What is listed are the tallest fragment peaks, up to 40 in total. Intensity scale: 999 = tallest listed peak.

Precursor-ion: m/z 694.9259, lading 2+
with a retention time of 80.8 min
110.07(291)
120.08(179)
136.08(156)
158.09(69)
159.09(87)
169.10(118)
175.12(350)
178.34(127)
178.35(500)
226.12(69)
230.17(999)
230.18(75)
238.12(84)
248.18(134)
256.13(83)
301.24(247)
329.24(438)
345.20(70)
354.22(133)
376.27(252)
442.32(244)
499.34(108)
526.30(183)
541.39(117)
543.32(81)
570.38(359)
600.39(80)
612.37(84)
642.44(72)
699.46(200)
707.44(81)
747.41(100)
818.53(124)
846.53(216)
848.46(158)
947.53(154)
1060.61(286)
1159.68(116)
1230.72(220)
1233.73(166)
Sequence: [TMT6plex]-VLVTGFPASLR (99%)
Mods: a TMT 6/10/11-plex tag on the N-terminus
Molecular formula: C62[13C]4H110N15[15N]O16
Calculated monoisotopic mass: 1387.8390 Da
Precursor mass error: -1.3 ppm
Matched intensity: 59%
Backbone bonds with an ion: 7 of 10
Observed mass: 1387.837 Da
Residues the ladder does not order: P7-L10
Labelled peaks: imm F 120.08, y(1)-NH3 158.09, internal-PA 169.10, y(1) 175.12, cleaved tag 230.17, internal-PAS-H2O 238.12, internal-PAS 256.13, a(1) 301.24, b(1) 329.24, b(2) 442.32, y(5)-NH3 526.30, b(3) 541.39, y(5) 543.32, b(4) 642.44, b(5) 699.46, y(7) 747.41, a(6) 818.53, b(6) 846.53, y(8) 848.46, y(9) 947.53, y(10) 1060.61

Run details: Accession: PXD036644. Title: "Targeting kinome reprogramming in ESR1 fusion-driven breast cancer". Species in the dataset: Homo sapiens and Mus musculus. Conditions of this sample: material: patient-derived xenograft tumor; clinical group: ER-positive breast cancer; fraction: 05. The sample was digested using trypsin. Setup: LTQ Orbitrap, HCD.